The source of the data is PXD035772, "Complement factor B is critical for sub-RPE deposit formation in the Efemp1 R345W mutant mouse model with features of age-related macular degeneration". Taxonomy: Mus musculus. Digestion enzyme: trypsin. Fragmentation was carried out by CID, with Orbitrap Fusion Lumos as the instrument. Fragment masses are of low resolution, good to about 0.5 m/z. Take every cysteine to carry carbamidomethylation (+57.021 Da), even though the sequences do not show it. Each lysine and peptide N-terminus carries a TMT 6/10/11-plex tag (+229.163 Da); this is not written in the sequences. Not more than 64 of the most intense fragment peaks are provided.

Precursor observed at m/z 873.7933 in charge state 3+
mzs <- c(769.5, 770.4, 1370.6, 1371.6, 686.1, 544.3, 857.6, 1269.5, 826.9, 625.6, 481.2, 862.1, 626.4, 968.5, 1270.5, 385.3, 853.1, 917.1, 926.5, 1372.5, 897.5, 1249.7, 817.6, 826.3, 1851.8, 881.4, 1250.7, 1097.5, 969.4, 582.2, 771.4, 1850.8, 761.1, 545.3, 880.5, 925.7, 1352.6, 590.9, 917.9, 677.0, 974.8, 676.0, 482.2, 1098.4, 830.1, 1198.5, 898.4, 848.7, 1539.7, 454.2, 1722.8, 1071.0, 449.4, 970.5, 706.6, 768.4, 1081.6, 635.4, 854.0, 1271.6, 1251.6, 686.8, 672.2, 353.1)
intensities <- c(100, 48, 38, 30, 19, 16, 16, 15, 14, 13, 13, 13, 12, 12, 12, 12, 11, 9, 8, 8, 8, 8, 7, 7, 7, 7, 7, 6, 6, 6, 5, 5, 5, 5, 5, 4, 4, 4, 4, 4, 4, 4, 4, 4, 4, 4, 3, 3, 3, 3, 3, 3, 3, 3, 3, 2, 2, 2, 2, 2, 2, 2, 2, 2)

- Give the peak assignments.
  {"544.3": "y3", "769.5": "y5", "385.3": "y5++", "897.5": "y6", "449.4": "y6++", "968.5": "y7", "1081.6": "y8", "1249.7": "y10", "625.6": "y10++", "676.0": "y11++", "881.4": "b6", "1097.5": "b8", "1198.5": "b9", "1269.5": "b10", "635.4": "b10++", "1370.6": "b11", "686.1": "b11++", "1722.8": "b15", "862.1": "b15++", "1850.8": "b16", "880.5": "y6-NH3", "1352.6": "b11-H2O", "677.0": "b11-H2O++", "853.1": "b15-H2O++", "917.1": "b16-H2O++", "545.3": "y3 iso1", "770.4": "y5 iso1", "898.4": "y6 iso1", "969.4": "y7 iso1", "1098.4": "b8 iso1", "1250.7": "y10 iso1", "1270.5": "b10 iso1", "1371.6": "b11 iso1", "1851.8": "b16 iso1"}

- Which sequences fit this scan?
  TSDYGQSETATPALAQPQPAK
Estimated probability: 99%